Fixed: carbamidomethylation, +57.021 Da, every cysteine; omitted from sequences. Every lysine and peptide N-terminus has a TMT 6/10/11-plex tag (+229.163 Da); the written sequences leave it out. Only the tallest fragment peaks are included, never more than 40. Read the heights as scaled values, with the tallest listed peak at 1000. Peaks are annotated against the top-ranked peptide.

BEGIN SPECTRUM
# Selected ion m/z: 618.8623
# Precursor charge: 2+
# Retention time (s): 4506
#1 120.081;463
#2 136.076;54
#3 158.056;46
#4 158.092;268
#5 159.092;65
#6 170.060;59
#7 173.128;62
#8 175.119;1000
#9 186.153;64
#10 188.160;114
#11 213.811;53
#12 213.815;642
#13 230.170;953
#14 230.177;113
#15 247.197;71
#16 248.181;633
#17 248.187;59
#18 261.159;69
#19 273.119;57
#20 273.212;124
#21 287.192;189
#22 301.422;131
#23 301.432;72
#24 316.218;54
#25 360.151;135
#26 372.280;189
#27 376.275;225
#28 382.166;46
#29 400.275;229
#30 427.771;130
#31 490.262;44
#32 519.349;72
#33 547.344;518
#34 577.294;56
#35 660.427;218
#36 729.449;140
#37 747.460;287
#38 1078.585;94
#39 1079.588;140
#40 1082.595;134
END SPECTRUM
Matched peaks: 175.119 y1, 490.262 y4, 577.294 y5, 287.192 b1, 400.275 b2, 547.344 b3, 660.427 b4, 747.460 b5, 158.092 y1-NH3, 273.119 y2-NH3, 360.151 y3-NH3, 729.449 b5-H2O, 372.280 a2, 519.349 a3, 261.159 internal LF, 120.081 immonium F, 230.170 whole tag
Putative peptide: GLFISISDR
How sure: almost certain
Modified residues: only the fixed ones; Error: +1.9 ppm; Share of listed intensity explained: 61%; Backbone bonds with an ion: 6 of 8; Measured neutral mass: 1235.710 Da; Stretches of unproven order: I6-D8

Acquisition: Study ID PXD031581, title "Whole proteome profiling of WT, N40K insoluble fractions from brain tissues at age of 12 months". Taxonomy: Mus musculus. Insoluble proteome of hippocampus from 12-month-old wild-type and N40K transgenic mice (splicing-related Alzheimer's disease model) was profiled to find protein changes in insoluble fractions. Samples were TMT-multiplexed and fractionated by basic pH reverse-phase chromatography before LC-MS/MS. The sample: run type: fraction series; material: hippocampus; time: 12 months of age; extract: RIPA-insoluble fraction (8 M urea, 2% SDS); tmt mix: wild type and N40K transgenic; fraction: 29. The proteins underwent trypsin digestion. Fragmentation: HCD; instrument: Q Exactive HF.